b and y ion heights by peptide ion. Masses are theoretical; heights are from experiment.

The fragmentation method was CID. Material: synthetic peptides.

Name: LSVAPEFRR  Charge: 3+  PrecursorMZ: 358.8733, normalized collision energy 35
437.748	100% [y7^2]
481.264	37% [y8^2]
352.696	16% [y5^2]
388.214	14% [y6^2]
201.123	13% [b2]
239.648	7% [y3^2]

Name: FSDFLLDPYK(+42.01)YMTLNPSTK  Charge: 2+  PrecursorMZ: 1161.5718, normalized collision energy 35
1484.745	100% [y12]
1599.772	65% [y13]
838.398	22% [b7]
1054.524	20% [y9]
1712.856	20% [y14]
723.371	14% [b6]
546.288	13% [y5]
1890.898	13% [b15]
760.420	11% [y7]
891.460	11% [y8]
1776.855	11% [b14]
432.245	10% [y4]
1268.620	10% [b10]
610.287	8% [b5]
1224.629	7% [y10]
1431.683	7% [b11]
1562.724	7% [b12]
1098.514	6% [b9]
1825.940	5% [y15]
987.008	4% [y16^2]
1663.771	4% [b13]
659.372	3% [y6]
1387.693	3% [y11]
350.135	2% [b3]
527.766	2% [y9^2]
742.876	2% [y12^2]
913.474	2% [y15^2]
1088.038	2% [y18^2]
1088.519	2% [b18^2]
497.203	1% [b4]
800.390	1% [y13^2]
935.451	1% [b8]

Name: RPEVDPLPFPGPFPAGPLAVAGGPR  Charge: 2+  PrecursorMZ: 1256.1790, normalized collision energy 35
1915.059	100% [y20]
597.299	73% [b5]
1460.801	5% [y16]
1704.922	5% [y18]
1051.557	4% [b9]
1062.605	4% [y12]
482.272	2% [b4]
807.436	2% [b7]
894.516	2% [y10]
1063.575	2% [b21^2]
1205.631	2% [b11]
1306.727	2% [y14]
1449.753	2% [b13]
383.204	1% [b3]
1617.842	1% [b15]